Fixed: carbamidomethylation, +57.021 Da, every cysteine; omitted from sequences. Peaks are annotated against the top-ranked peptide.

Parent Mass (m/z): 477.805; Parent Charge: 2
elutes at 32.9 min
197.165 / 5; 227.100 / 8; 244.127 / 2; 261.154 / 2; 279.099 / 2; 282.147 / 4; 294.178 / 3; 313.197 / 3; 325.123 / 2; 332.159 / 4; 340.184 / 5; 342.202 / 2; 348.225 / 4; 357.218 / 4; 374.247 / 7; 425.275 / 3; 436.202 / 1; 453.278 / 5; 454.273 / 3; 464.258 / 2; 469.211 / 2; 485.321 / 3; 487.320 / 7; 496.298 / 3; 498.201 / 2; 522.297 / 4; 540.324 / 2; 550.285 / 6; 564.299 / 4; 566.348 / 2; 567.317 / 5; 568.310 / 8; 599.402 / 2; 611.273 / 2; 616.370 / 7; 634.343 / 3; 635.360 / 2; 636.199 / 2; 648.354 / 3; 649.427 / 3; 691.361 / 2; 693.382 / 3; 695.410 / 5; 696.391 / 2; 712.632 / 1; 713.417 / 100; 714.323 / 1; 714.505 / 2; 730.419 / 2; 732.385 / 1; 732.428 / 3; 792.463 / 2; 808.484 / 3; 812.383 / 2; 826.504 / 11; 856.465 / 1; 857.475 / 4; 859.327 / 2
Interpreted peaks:
y2: 261.154
y3: 374.247
y4: 487.320
y5: 616.370
y6: 713.417
y6++: 357.218
y7: 826.504
b7: 808.484
y2-NH3: 244.127
y6-H2O: 695.410
y6-NH3: 696.391
internal-IPE: 340.184
internal-PEILN: 567.317
Candidate: KIPEILNK (0.99)
Molecular formula: C44H79N11O12
Share of listed intensity explained: 56%
Bonds covered: 7 of 7
Neutral mass: 953.595 Da

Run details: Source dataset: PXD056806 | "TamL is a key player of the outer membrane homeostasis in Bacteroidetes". The analysed material came from Flavobacterium johnsoniae. Experimental condition: medium: CYE medium. Enzyme: trypsin. MS used: timsTOF Pro.